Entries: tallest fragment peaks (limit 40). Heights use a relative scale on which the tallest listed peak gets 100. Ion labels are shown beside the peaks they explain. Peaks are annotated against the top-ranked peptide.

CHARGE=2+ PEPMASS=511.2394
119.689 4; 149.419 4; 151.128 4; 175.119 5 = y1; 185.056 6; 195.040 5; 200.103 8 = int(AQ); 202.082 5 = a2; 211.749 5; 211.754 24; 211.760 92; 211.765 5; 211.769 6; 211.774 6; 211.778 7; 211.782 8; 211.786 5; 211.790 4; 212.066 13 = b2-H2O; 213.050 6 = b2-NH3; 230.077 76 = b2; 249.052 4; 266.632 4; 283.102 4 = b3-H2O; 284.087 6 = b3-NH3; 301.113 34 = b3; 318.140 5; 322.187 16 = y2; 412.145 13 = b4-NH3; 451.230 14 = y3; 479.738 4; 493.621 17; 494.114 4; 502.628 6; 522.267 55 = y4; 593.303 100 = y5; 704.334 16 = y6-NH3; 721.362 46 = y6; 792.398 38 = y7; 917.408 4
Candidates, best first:
1. DNAQAAEFR | secure, 99%
Modified residues: none; Elemental formula: C42H64N14O16; Theoretical neutral mass: 1020.4625 Da; Precursor mass error: +1.7 ppm; Matched intensity: 66%; Bond coverage: 7 of 8; Protein: Zinc finger protein 251 (ZNF251, Q9BRH9); Position in protein: 126-134; Species: Homo sapiens; Measured neutral mass: 1020.464 Da; Residues the ladder does not order: D1-N2

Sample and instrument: The sample material stems from Homo sapiens. Sample conditions: strain: U2OS; material: cells; extract: SUMO-modified peptides enriched; method: Q Exactive HF, fractionated; fraction: fraction 0. The protein sample was treated with trypsin for digestion. Fragmentation method: HCD.